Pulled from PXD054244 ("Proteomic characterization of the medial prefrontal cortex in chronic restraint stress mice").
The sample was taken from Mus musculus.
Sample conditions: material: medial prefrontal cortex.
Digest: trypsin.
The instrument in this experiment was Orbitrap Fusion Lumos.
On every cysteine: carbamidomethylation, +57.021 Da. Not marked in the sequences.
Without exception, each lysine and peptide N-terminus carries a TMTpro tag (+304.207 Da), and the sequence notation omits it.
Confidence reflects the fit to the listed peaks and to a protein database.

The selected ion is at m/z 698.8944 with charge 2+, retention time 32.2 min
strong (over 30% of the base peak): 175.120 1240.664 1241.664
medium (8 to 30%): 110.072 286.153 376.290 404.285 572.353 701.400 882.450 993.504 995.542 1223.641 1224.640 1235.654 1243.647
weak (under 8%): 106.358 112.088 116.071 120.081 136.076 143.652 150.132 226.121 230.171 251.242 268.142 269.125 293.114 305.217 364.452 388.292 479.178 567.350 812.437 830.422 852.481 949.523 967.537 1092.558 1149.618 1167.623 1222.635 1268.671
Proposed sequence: VYEEGLVQR (very high, 99%)
Mods: only the fixed ones
Calculated monoisotopic mass: 1395.7683 Da
Error: +4.3 ppm
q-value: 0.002
Protein match: Tyrosine-protein phosphatase non-receptor type 3 (Ptpn3, A2ALK8)
Residues: 901-909
Protein's organism: Mus musculus
Interpreted peaks:
  112.088 immonium R-NH3
  136.076 immonium Y
  175.120 y1
  286.153 y2-NH3
  305.217 intact tag
  376.290 a1
  404.285 b1
  479.178 int. YEEG
  567.350 b2
  572.353 y5
  701.400 y6
  812.437 y7-H2O
  882.450 b5
  993.504 y8
  995.542 b6